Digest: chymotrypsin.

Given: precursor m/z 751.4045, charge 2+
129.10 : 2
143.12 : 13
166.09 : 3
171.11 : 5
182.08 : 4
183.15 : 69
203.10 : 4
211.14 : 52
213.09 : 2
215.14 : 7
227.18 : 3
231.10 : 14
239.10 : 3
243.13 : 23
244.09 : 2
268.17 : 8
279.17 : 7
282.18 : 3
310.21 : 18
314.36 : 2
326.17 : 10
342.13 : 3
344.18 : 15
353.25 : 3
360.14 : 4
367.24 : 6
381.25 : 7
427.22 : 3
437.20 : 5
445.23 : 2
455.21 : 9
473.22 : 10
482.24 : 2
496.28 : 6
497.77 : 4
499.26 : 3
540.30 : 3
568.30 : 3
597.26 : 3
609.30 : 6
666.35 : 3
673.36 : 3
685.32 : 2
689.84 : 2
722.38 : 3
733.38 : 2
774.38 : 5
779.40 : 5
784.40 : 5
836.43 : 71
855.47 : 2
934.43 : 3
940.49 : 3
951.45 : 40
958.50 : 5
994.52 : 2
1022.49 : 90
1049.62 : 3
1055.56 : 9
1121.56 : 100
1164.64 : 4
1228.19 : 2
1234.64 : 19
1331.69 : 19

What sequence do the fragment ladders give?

With m/z 751.4045 and charge 2+, the precursor has a neutral mass of 1500.794 Da.

y series (read from the C-terminus; start 19.018, water plus a proton):
y1 182.08: +163.06 = Y
y2 239.10: +57.02 = G
y 609.30: +370.20 = unidentified residues
y 722.38: +113.08 = L/I
y 779.40: +57.02 = G
y 836.43: +57.03 = G
y 951.45: +115.02 = D
y 1022.49: +71.04 = A
y 1121.56: +99.07 = V
y 1234.64: +113.08 = L/I
y 1331.69: +97.05 = P
Interval from the last y ion to the full peptide (MH+): 170.11 = a gap consistent with A + V, or G + L/I

b-ion ladder, read starting at the N-terminus, from a single proton (1.007):
b2 171.11: +170.10 = a gap consistent with A + V, or G + L/I
b3 268.17: +97.06 = P
b4 381.25: +113.08 = L/I
b 1049.62: +668.37 = unidentified residues
b 1164.64: +115.02 = D
The gap from the last b ion to the whole peptide (MH+, less water) is 319.15, which corresponds to a gap consistent with R + Y

Across the two ladders, b 1049.62 to the complement of y 609.30: 156.11 = R
Across the two ladders, b 1164.64 to the complement of y 239.10: 99.07 = V

Combined: {170.10}PLVADGGLRDVGY. These steps give only the mass of each gap. L = Leu or Ile.

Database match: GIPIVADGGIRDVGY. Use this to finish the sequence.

170.10 Da is GI, whose residues add up to 170.106.
The peptide's calculated mass is 1500.794 Da.

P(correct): 0.99
Interpreted peaks: 143.12 is a2; 171.11 is b2; 182.08 is y1; 183.15 is internal IP-CO; 211.14 is internal IP; 239.10 is y2; 244.09 is internal ADG; 268.17 is b3; 310.21 is internal PIV; 353.25 is a4; 381.25 is b4; 496.28 is internal PIVAD; 609.30 is y5; 666.35 is y13++; 722.38 is y6; 779.40 is y7; 836.43 is y8; 934.43 is y9-NH3; 951.45 is y9; 1022.49 is y10; 1049.62 is b11; 1121.56 is y11; 1164.64 is b12; 1234.64 is y12; 1331.69 is y13